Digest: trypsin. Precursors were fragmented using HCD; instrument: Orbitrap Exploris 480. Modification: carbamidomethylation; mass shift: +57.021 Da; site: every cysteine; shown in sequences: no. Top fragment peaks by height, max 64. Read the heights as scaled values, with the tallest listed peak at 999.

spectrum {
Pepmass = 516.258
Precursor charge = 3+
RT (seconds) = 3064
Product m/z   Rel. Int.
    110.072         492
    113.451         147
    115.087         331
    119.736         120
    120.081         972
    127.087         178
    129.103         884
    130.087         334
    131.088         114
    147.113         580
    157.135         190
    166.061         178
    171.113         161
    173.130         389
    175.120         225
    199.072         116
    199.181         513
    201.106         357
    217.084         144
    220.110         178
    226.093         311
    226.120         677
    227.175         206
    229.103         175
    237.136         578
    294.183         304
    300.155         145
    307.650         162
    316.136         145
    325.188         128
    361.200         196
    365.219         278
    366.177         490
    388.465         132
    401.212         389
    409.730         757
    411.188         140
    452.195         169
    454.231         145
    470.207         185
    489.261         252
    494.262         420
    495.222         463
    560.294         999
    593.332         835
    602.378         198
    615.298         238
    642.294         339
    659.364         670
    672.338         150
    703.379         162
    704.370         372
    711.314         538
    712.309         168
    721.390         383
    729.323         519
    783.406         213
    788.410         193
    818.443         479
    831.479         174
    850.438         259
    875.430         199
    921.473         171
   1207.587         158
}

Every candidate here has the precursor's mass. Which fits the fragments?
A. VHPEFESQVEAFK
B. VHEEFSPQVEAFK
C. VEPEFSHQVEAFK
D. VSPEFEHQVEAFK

Option B.

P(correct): 0.99
Peak assignments: imm. H (110.072) | imm. F (120.081) | y1-H2O (129.103) | y1-NH3 (130.087) | y1 (147.113) | internal-PQ (226.120) | b2 (237.136) | y2 (294.183) | internal-VEA (300.155) | internal-PQV (325.188) | y6^2 (361.200) | y3 (365.219) | b3 (366.177) | y7-NH3^2 (401.212) | y7^2 (409.730) | internal-PQVE (454.231) | y4 (494.262) | b4 (495.222) | y5 (593.332) | b5 (642.294) | internal-PQVEAF (672.338) | y6-H2O (703.379) | y6-NH3 (704.370) | b6-H2O (711.314) | y6 (721.390) | b6 (729.323) | y7 (818.443)